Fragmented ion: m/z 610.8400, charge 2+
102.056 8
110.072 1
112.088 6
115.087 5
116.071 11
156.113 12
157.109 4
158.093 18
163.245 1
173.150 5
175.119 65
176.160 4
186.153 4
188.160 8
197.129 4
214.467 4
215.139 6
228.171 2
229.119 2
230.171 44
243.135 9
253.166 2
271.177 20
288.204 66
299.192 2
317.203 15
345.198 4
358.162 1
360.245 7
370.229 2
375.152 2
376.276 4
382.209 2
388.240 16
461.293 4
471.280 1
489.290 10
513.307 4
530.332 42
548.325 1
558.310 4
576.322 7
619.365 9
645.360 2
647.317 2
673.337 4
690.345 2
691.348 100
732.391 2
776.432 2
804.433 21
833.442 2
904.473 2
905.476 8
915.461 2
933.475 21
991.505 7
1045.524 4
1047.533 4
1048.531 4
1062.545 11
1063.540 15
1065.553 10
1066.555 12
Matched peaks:
m/z 691.348: b5
m/z 288.204: y2
m/z 175.119: y1
m/z 230.171: intact tag
m/z 530.332: y4
m/z 933.475: b7
m/z 804.433: b6
m/z 271.177: y2-NH3
m/z 158.093: y1-NH3
m/z 388.240: b2
m/z 317.203: b1
m/z 489.290: b3
m/z 243.135: int LE
m/z 102.056: immonium E
m/z 905.476: a7
m/z 360.245: a2
m/z 576.322: b4
m/z 112.088: immonium R-NH3
m/z 215.139: int LE-CO
m/z 673.337: b5-H2O
m/z 513.307: y4-NH3
m/z 558.310: b4-H2O
m/z 157.109: y1-H2O
m/z 461.293: a3
m/z 904.473: y8
m/z 833.442: y7
m/z 776.432: a6
m/z 645.360: y5
m/z 732.391: y6
m/z 375.152: int ATSD
m/z 229.119: int DL
m/z 915.461: b7-H2O
m/z 370.229: b2-H2O
m/z 358.162: int DLE
m/z 548.325: a4
m/z 471.280: b3-H2O
ID: [+229.1629]-SATSDLELR
Assignment confidence: secure
Mods: a TMT 6/10/11-plex tag on the N-terminus; Formula: C48[13C]4H90N13[15N]O19; Monoisotopic mass: 1219.6611 Da; Share of listed intensity explained: 78%; Bond coverage: 8 of 8; Neutral mass: 1219.665 Da; Order taken from the database: none

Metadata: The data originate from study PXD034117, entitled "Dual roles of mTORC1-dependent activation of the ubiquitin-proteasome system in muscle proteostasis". The biological material was derived from Mus musculus. The sample: material: skeletal muscle. enzyme=trypsin. Instrument for these spectra: Q Exactive HF.